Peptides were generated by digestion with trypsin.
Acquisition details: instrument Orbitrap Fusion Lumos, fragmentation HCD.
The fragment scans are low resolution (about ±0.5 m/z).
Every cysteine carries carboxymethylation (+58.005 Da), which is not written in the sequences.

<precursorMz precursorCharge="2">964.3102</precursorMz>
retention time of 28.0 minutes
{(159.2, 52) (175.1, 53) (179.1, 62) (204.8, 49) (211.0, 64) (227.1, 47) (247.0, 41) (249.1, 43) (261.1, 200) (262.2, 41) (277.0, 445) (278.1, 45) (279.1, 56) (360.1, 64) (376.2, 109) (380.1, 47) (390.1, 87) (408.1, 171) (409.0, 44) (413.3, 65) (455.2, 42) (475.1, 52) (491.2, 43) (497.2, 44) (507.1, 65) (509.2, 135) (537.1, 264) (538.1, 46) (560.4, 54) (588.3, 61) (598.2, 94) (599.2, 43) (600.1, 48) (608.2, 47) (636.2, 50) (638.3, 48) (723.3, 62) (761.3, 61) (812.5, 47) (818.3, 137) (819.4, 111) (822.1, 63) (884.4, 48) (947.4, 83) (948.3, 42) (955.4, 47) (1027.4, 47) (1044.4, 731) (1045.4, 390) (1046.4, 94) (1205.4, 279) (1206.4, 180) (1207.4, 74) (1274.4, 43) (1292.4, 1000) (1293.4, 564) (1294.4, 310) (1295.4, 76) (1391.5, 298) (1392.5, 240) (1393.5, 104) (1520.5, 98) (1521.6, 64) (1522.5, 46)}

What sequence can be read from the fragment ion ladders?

The 2+ precursor at m/z 964.3102 corresponds to a neutral mass of 1926.606 Da.

With water plus a proton (19.018) as the starting point, the y ladder from the C-terminus reads:
y1 175.1: +156.1 = R
y3 497.2: +322.1 = a mass that would fit C(+58.01) + C(+58.01)
y4 598.2: +101.0 = T
y5 761.3: +163.1 = Y
y6 818.3: +57.0 = G
y7 947.4: +129.1 = E
y8 1044.4: +97.0 = P
y9 1205.4: +161.0 = C(+58.01)
y10 1292.4: +87.0 = S
y11 1391.5: +99.1 = V
y12 1520.5: +129.0 = E
The whole peptide (MH+) lies 407.1 above the last y ion, matching a gap of unknown composition

Reading the b ions from the N-terminus, with a proton (1.007) as the start:
b2 277.0: +276.0 = a gap that fits C(+58.01) + D, or E + F, or E + M(+15.99), or L/I + Y (order open)
b3 408.1: +131.1 = M
b4 537.1: +129.0 = E
b5 636.2: +99.1 = V
b6 723.3: +87.1 = S

Sequence with mass gaps: [gap 276.0]MEVSCPEGYT[gap 322.1]R.

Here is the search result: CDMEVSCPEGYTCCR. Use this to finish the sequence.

C[+58.0055]D weighs 276.042, for the gap of 276.0.
C[+58.0055]C[+58.0055] weighs 322.029, for the gap of 322.1.
Its calculated mass is 1926.609 Da, and the precursor gives 1926.606.

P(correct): 99%
Fragment annotation: 175.1 is y1 | 249.1 is a2 | 277.0 is b2 | 380.1 is a3 | 390.1 is b3-H2O | 408.1 is b3 | 409.0 is b3+i | 497.2 is y3 | 509.2 is a4 | 537.1 is b4 | 538.1 is b4+i | 598.2 is y4 | 599.2 is y4+i | 608.2 is a5 | 636.2 is b5 | 723.3 is b6 | 761.3 is y5 | 818.3 is y6 | 947.4 is y7 | 948.3 is y7+i | 955.4 is p-H2O^2 | 1027.4 is y8-NH3 | 1044.4 is y8 | 1045.4 is y8+i | 1205.4 is y9 | 1206.4 is y9+i | 1274.4 is y10-H2O | 1292.4 is y10 | 1293.4 is y10+i | 1391.5 is y11 | 1392.5 is y11+i | 1520.5 is y12 | 1521.6 is y12+i